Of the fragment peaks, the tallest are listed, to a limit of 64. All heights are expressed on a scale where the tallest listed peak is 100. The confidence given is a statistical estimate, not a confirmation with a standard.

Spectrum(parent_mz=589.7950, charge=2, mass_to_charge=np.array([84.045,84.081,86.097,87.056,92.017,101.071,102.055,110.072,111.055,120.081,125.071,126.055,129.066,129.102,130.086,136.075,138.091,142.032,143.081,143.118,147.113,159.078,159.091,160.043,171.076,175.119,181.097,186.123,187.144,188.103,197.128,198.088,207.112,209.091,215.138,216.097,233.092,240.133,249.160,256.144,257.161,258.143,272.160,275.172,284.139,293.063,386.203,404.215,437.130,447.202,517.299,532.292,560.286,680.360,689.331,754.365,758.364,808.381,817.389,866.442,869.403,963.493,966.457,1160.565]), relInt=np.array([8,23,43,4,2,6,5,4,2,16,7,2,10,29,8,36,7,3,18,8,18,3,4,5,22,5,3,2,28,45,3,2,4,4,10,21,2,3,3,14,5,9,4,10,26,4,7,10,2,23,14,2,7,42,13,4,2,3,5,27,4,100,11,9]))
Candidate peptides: {"NTPWYIEQK": "near certain"}
Elemental formula: C55H79N13O16 | Share of listed intensity explained: 72% | Neutral mass: 1177.575 Da | Residues whose order the peaks leave open: N1-T2
Peak assignments: 84.05 imm(E-H2O), 84.08 imm(K-NH3), 86.10 imm(L/I), 87.06 a1, 101.07 imm(Q), 102.06 imm(E), 129.10 y1-H2O, 130.09 y1-NH3, 136.08 imm(Y), 147.11 y1, 159.09 imm(W), 188.10 a2, 198.09 b2-H2O, 216.10 b2, 256.14 internal PW-CO, 257.16 y2-H2O, 258.14 y2-NH3, 275.17 y2, 284.14 internal PW, 386.20 y3-H2O, 404.22 y3, 447.20 internal PWY, 517.30 y4, 560.29 internal PWYI, 680.36 y5, 689.33 internal PWYIE, 817.39 internal PWYIEQ, 866.44 y6, 963.49 y7

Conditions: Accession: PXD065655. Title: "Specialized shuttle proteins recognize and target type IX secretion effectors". The sample originates from Flavobacterium johnsoniae. Recorded for this sample: strain: CJ1827 (streptomycin-resistant derivative of ATCC 17061); material: cell lysate; medium: Casitone Yeast Extract (CYE); extract: anti-GFP co-immunoprecipitation after DSSO cross-linking. Protease used: trypsin. Data were collected on Q Exactive Plus. Processing: isotope clusters collapsed and converted to charge 1; other peaks left as measured.